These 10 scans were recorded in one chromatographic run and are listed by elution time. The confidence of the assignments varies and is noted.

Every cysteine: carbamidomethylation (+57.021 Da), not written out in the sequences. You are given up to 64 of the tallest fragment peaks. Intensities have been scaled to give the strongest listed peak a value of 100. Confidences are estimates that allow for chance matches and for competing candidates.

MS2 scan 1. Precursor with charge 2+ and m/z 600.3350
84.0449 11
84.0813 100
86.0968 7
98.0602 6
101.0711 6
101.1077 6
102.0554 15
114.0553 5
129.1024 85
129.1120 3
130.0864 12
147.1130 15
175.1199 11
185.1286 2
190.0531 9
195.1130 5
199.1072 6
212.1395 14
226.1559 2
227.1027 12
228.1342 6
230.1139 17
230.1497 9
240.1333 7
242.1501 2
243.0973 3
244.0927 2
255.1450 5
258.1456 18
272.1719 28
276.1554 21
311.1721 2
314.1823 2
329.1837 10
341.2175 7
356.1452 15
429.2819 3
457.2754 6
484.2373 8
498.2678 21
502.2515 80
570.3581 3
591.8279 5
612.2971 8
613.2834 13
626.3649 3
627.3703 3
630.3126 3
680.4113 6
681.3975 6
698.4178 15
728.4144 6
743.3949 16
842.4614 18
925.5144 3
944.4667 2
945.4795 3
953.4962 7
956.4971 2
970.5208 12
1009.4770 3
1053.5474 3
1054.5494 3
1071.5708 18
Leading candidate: KTQNGPWLQK, moderate
Peak identities: immonium K-NH3 (84.0813), y1-H2O (129.1024), y2-NH3 (258.1456), y7 (842.4614), y9 (1071.5708), y1 (147.1130), b2-H2O (212.1395), y1-NH3 (130.0864), y8 (970.5208), immonium Q-NH3 (84.0449), b2 (230.1497), y8-NH3 (953.4962), immonium L/I (86.0968), a1 (101.1077), immonium Q (101.0711), y6 (728.4144), prec-NH3^2 (591.8279), y9-NH3 (1054.5494), b9 (1053.5474), b8 (925.5144)

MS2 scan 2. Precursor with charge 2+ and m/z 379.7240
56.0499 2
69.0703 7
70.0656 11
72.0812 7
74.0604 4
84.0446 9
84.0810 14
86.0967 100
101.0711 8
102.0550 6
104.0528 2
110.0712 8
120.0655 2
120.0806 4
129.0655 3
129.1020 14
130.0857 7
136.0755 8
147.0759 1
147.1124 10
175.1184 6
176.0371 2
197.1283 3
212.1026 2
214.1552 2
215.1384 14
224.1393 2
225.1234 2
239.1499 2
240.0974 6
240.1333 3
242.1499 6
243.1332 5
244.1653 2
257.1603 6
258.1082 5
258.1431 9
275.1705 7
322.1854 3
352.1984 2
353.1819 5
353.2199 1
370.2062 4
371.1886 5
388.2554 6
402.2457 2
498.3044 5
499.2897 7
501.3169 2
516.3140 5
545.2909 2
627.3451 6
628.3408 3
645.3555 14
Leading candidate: LEQLGAK, moderate
Peak identities: immonium L/I (86.0967), y1-H2O (129.1020), y6 (645.3555), a2 (215.1384), immonium K-NH3 (84.0810), y1 (147.1124), immonium E-H2O (84.0446), y3-NH3 (258.1431), immonium Q (101.0711), y3 (275.1705), y5-NH3 (499.2897), y1-NH3 (130.0857), y4 (388.2554), immonium E (102.0550), int(QL) (242.1499), y6-H2O (627.3451), int(EQ-H2O) (240.0974), y3-H2O (257.1603), b2 (243.1332), int(EQ) (258.1082), y5 (516.3140), b3-H2O (353.1819), b3 (371.1886), int(QLGA) (370.2062), int(GA) (129.0655), int(QL-CO) (214.1552), b2-H2O (225.1234)

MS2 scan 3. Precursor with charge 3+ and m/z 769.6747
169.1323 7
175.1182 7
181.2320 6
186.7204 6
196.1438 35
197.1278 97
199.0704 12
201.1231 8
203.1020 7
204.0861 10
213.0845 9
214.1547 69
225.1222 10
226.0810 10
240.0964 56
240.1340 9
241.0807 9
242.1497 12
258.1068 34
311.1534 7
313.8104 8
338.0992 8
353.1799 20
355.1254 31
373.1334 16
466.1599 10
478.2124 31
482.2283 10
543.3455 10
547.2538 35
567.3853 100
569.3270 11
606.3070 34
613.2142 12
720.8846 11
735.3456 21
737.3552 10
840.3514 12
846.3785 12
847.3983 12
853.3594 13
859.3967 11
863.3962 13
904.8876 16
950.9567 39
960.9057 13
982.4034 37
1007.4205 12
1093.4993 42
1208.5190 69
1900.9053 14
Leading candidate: none found

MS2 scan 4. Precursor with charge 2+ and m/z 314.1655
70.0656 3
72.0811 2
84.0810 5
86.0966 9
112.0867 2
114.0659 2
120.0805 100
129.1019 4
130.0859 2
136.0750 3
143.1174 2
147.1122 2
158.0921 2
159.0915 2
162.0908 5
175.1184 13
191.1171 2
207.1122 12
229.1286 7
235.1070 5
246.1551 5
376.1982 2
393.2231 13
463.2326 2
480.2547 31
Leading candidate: unidentified

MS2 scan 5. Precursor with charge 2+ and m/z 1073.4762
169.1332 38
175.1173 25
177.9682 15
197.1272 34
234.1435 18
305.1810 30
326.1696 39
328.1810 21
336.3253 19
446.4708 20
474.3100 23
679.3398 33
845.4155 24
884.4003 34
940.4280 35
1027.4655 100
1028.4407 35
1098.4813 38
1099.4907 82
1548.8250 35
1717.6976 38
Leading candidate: no reliable match

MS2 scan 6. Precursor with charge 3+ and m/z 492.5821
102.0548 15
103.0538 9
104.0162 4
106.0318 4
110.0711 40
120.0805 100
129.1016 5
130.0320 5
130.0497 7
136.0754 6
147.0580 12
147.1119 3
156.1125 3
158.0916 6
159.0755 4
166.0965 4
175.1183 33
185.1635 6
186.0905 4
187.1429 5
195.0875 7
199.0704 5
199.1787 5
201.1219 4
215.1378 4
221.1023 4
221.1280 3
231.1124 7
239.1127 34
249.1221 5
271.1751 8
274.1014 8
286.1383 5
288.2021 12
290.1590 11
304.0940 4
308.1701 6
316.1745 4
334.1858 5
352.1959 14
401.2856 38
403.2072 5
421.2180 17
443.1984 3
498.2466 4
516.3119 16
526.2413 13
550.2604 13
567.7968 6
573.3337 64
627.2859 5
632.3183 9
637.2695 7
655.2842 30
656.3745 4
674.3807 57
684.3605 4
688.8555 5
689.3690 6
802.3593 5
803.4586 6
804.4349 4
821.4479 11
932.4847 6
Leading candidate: unknown

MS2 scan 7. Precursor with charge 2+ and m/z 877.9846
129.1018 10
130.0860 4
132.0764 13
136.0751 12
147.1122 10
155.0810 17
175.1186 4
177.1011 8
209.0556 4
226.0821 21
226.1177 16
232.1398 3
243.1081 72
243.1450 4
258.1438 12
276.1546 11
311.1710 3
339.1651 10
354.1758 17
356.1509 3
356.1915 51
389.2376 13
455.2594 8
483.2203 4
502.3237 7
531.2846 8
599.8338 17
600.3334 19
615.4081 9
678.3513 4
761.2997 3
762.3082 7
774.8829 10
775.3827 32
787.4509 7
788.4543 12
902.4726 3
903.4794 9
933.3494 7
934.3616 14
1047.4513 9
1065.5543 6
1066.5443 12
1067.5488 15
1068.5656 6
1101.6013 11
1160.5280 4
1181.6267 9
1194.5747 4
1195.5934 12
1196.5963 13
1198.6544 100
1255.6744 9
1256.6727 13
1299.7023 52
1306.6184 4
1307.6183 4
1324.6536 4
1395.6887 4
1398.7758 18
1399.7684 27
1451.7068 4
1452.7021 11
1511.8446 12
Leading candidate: no confident match
Several fragments fit a peptide of similar m/z: NQLVTPPVQVFGIEGR/2 at m/z 877.48, with y1 (175.1186), y2 (232.1398), b2 (243.1081), b3 (356.1915), b4 (455.2594), y5 (531.2846), y10 (1101.6013), y11 (1198.6544), y12 (1299.7023), y13 (1398.7758)

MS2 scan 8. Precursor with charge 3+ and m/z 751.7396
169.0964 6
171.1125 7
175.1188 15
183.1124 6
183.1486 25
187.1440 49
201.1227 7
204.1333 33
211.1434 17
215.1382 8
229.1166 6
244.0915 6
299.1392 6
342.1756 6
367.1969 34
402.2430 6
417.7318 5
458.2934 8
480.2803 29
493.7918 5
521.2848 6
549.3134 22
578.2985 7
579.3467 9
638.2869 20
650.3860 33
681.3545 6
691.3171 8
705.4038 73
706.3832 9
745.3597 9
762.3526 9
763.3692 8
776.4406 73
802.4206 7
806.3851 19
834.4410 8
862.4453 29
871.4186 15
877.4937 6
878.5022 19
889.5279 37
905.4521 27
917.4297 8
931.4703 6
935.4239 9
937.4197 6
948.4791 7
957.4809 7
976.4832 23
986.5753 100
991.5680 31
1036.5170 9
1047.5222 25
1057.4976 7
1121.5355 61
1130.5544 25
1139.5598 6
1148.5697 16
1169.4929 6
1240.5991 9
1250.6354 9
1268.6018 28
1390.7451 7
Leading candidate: no peptide assigned

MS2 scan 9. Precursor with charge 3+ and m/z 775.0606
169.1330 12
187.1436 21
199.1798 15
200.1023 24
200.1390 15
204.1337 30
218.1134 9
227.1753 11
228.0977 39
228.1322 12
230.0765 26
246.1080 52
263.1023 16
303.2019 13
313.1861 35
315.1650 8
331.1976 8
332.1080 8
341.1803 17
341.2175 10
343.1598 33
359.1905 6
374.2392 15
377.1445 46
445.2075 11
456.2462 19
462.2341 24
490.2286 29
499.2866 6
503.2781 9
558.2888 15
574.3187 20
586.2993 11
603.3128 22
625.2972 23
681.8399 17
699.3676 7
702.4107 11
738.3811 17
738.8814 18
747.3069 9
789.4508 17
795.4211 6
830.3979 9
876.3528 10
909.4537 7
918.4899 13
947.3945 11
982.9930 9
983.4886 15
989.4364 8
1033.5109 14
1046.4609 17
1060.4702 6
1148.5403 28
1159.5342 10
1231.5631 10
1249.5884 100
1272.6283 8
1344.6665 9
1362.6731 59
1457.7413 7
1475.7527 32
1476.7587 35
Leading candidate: not identified

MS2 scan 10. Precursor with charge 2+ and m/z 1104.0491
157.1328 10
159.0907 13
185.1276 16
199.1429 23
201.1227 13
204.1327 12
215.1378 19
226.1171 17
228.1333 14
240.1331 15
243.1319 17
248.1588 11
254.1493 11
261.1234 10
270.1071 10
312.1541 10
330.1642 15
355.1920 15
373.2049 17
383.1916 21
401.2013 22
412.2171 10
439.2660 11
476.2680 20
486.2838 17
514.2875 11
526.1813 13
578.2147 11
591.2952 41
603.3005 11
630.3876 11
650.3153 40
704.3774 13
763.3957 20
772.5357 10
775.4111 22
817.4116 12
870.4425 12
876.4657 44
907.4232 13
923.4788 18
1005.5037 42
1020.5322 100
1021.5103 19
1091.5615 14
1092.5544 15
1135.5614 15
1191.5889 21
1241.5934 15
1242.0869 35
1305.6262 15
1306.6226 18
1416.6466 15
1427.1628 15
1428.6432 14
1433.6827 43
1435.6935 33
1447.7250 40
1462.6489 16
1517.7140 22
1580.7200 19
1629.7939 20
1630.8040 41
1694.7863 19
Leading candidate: GLTTGIFTDWSKCELSVHR, low
Peak identities: y12 (1517.7140), b4 (373.2049), b10 (1092.5544), b4-H2O (355.1920), y11 (1416.6466), immonium W (159.0907), b3-H2O (254.1493), b5-H2O (412.2171)

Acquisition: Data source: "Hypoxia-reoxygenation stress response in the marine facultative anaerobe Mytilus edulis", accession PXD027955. The sample under study is from Mytilus edulis. The sample: material: digestive gland mitochondria; extract: phosphoprotein enrichment; treatment: normoxic control. Digested with trypsin. Mass spectrometer: Q Exactive.